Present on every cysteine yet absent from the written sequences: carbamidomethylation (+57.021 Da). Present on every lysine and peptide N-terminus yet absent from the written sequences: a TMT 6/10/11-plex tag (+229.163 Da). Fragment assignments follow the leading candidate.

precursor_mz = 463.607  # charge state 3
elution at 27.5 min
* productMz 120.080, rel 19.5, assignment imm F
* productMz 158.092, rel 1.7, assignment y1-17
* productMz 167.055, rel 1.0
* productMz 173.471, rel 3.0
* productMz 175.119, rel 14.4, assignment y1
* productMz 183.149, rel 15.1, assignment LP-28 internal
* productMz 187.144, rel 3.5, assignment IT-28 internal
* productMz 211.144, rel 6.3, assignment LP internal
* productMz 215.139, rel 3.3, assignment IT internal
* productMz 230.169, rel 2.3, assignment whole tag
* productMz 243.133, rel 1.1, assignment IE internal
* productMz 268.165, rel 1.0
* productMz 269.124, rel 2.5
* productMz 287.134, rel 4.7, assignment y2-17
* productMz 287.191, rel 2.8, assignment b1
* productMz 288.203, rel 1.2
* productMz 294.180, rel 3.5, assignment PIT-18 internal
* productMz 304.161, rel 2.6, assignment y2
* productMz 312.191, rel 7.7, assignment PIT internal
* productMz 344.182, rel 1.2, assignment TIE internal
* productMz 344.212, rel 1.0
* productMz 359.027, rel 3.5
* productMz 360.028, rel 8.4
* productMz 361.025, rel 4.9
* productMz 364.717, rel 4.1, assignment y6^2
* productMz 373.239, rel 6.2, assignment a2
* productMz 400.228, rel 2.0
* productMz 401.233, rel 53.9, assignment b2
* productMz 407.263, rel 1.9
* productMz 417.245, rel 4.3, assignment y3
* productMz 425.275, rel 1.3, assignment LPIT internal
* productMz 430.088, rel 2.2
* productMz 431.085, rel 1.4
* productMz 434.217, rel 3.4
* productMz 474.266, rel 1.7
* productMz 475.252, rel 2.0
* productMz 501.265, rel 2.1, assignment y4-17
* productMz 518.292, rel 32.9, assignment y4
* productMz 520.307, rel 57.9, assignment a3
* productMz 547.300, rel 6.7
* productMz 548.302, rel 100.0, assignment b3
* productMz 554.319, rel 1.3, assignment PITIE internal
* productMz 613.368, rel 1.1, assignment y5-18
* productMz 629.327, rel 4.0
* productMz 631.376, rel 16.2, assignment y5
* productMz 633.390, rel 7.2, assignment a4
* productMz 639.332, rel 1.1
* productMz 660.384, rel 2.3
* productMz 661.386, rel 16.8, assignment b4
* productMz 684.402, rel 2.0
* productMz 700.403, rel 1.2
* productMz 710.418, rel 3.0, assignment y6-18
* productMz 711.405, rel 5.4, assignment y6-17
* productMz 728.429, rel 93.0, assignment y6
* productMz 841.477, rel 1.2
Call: GNFLPITIER, probability 99%
Modified residues: only the fixed ones; Formula: C61[13C]4H106N15[15N]O17; Monoisotopic mass: 1387.8026 Da; Intensity explained: 89%; Bond coverage: 9 of 9; Protein match: Aminopeptidase-like protein (CTHT_0065300, G0SG74); Taxon: Chaetomium thermophilum; Neutral mass: 1387.799 Da; Order not shown by the fragments: none

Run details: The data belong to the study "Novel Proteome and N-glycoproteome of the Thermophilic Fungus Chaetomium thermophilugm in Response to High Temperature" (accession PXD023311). Sample: Thermochaetoides thermophila. Sample details: strain: CGMCC 3.17990; material: mycelium; medium: CCM medium; time: 3 days growth; temperature: 30, 50 and 55 °C mixed in one TMT set; fraction: 18. Enzymatic digestion was performed using trypsin. How were the spectra acquired? On Q Exactive Plus, using HCD.